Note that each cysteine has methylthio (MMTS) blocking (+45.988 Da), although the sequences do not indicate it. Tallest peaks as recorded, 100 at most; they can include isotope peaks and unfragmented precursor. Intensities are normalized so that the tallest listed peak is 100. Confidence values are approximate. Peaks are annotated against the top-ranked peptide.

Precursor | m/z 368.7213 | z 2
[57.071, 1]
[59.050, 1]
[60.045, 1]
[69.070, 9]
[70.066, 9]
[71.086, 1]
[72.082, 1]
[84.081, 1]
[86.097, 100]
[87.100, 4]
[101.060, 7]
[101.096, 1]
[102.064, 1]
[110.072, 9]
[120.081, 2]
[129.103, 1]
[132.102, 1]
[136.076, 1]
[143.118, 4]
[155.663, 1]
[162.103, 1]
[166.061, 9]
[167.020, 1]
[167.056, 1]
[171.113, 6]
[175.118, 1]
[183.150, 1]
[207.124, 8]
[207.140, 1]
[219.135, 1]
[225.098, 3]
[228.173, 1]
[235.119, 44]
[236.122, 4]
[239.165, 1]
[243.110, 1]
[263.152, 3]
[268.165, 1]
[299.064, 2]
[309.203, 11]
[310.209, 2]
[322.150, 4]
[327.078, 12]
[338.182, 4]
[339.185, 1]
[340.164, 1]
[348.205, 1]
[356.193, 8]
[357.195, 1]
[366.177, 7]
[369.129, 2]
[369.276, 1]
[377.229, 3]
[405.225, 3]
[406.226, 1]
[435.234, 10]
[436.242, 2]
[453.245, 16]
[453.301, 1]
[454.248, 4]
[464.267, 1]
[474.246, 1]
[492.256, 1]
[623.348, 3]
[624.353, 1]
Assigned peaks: 132.102 y1 +I | 219.135 y2 +S | 356.193 y3 +H | 453.245 y4 +P | 623.348 y6 +GL | 171.113 b2 +IG | 338.182 y3-H2O | 435.234 y4-H2O | 143.118 a2 | 207.124 int. PH-CO | 225.098 int. HS | 235.119 int. PH | 268.165 int. GLP | 322.150 int. PHS | 348.205 int. LPH | 405.225 int. GLPH | 60.045 immonium S | 70.066 immonium P | 86.097 immonium L/I | 110.072 immonium H | 87.100 immonium L/I isotope | 236.122 int. PH isotope | 339.185 y3-H2O isotope | 357.195 y3 isotope | 406.226 int. GLPH isotope | 436.242 y4-H2O isotope | 454.248 y4 isotope | 624.353 y6 isotope
Proposed peptide: IGLPHSI (probable, 95%)
Formula: C34H57N9O9; Precursor mass error: +0.2 ppm; Matched intensity: 75%; Bonds covered: 6 of 6; From protein: RNA-binding protein 39 (RBM39, Q14498); Protein positions: 112-118; Taxon: Homo sapiens; Order taken from the database: none

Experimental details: The sample derives from Homo sapiens. Experimental condition: material: nuclear extract of leukemia cells; treatment: anti-BRD4 pull-down; extract: BRD4 immunopurification, on-bead digest. Digestion was done with trypsin. Mass spectrometer Q Exactive, fragmentation HCD.